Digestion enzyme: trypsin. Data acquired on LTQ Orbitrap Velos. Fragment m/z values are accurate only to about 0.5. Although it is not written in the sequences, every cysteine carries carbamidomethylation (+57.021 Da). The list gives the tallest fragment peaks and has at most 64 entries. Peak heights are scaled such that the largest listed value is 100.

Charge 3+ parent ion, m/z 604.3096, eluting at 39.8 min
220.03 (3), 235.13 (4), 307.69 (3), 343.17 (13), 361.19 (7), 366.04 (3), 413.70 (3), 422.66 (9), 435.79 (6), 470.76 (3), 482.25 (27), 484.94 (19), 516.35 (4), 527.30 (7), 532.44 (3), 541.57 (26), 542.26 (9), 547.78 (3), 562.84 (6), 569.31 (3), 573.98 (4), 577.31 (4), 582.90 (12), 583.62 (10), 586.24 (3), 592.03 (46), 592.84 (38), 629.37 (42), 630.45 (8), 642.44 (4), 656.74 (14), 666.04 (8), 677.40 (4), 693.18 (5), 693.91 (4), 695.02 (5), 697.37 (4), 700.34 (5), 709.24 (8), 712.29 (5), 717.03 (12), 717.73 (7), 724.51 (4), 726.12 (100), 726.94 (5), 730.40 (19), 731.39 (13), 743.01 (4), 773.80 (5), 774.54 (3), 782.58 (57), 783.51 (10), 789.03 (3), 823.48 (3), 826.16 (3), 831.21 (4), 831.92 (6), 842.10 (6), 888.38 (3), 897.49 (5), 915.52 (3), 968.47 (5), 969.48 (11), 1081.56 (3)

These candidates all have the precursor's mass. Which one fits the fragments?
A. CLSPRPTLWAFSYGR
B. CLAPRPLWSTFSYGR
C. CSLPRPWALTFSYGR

Selected: C, CSLPRPWALTFSYGR.

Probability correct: 99%
What each peak is: 220.03 a2; 343.17 b3-H2O; 361.19 b3; 422.66 y7(2+); 482.25 y4; 484.94 b8(2+); 541.57 b9(2+); 542.26 y9-NH3(2+) or y9-H2O(2+); 582.90 b10-H2O(2+); 592.03 b10(2+); 629.37 y5; 630.45 y5 isotope; 656.74 b11-H2O(2+) or b11-NH3(2+); 677.40 y11(2+); 717.03 y12-H2O(2+); 726.12 y12(2+); 730.40 y6; 782.58 y13(2+); 826.16 y14(2+); 897.49 b7; 968.47 b8; 1081.56 b9